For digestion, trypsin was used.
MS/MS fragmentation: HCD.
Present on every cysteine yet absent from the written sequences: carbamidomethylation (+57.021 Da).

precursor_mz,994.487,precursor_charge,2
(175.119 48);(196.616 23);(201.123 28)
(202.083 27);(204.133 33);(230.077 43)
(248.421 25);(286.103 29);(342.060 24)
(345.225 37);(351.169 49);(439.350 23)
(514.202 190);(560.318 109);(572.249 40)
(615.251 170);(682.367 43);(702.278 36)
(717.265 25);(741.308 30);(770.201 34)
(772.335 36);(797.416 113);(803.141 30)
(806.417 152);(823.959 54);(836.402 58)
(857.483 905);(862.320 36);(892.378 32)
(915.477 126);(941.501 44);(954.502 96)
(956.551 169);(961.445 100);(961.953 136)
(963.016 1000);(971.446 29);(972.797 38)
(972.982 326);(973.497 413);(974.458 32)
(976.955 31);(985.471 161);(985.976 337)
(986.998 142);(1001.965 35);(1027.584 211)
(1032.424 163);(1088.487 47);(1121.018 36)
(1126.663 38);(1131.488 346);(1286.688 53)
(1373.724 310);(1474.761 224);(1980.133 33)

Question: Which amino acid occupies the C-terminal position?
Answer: Arginine (R)

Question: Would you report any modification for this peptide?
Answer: Yes, namely carbamylation on the N-terminus.

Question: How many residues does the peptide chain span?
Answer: The peptide is 18 residues long.

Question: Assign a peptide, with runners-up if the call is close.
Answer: (+43.01)-DAFHTSCVAVPSISQGLR
Reliability: near certain, 99%

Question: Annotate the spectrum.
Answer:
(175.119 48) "y1+";(196.616 23) "n/a";(201.123 28) "internal SI"
(202.083 27) "a2+";(204.133 33) "n/a";(230.077 43) "b2+"
(248.421 25) "n/a";(286.103 29) "n/a";(342.060 24) "n/a"
(345.225 37) "y3+";(351.169 49) "n/a";(439.350 23) "n/a"
(514.202 190) "b4+";(560.318 109) "y5+";(572.249 40) "n/a"
(615.251 170) "b5+";(682.367 43) "n/a";(702.278 36) "b6+"
(717.265 25) "n/a";(741.308 30) "n/a";(770.201 34) "n/a"
(772.335 36) "n/a";(797.416 113) "y15-H2O++";(803.141 30) "n/a"
(806.417 152) "y15++";(823.959 54) "n/a";(836.402 58) "n/a"
(857.483 905) "y8+";(862.320 36) "b7+";(892.378 32) "n/a"
(915.477 126) "y17++";(941.501 44) "n/a";(954.502 96) "n/a"
(956.551 169) "y9+";(961.445 100) "n/a";(961.953 136) "n/a"
(963.016 1000) "n/a";(971.446 29) "n/a";(972.797 38) "n/a"
(972.982 326) "n/a";(973.497 413) "n/a";(974.458 32) "n/a"
(976.955 31) "n/a";(985.471 161) "p-H2O++";(985.976 337) "p-NH3++"
(986.998 142) "n/a";(1001.965 35) "n/a";(1027.584 211) "y10+"
(1032.424 163) "b9+";(1088.487 47) "n/a";(1121.018 36) "n/a"
(1126.663 38) "y11+";(1131.488 346) "b10+";(1286.688 53) "y12+"
(1373.724 310) "y13+";(1474.761 224) "y14+";(1980.133 33) "n/a"

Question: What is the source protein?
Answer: Lysine-specific demethylase 5B (KDM5B, Q9UGL1), residues 1197 to 1214.

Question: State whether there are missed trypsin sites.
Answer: Zero.

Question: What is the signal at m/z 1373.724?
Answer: m/z 1373.724: y13+, the last 13 residues (SCVAVPSISQGLR), charge 1+.